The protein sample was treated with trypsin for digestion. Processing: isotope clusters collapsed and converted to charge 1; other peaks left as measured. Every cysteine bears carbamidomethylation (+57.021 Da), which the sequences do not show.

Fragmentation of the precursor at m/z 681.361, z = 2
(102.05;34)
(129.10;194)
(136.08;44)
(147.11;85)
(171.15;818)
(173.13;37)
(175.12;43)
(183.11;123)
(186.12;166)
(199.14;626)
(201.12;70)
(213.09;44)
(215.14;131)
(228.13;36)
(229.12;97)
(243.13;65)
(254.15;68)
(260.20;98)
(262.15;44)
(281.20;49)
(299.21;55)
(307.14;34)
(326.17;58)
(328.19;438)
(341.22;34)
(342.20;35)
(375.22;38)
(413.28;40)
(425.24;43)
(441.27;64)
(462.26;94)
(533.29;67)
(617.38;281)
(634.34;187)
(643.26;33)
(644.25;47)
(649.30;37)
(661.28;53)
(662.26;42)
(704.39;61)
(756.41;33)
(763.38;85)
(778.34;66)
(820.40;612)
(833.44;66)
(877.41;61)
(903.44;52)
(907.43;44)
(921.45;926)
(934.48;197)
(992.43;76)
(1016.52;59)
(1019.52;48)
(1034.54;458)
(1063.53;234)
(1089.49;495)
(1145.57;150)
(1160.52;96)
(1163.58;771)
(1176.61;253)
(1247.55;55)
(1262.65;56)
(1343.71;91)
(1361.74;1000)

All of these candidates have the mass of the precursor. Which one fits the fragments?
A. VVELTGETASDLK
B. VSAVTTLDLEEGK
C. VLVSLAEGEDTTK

Pick A, VVELTGETASDLK.

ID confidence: very strong, 99%
Annotated peaks: y9 921.45; a2 171.15; y11 1163.58; b2 199.14; y8 820.40; y10 1034.54; b3 328.19; y1-H2O 129.10; y6 634.34; y11-H2O 1145.57; int. LT 215.14; y2 260.20; int. VE 229.12; y4 462.26; y1 147.11; y7 763.38; int. VE-CO 201.12; y5 533.29; int. EL 243.13; b4 441.27; y10-H2O 1016.52; y12 1262.65; y9-H2O 903.44; a4 413.28; y3 375.22; int. VEL 342.20; Imm-E 102.05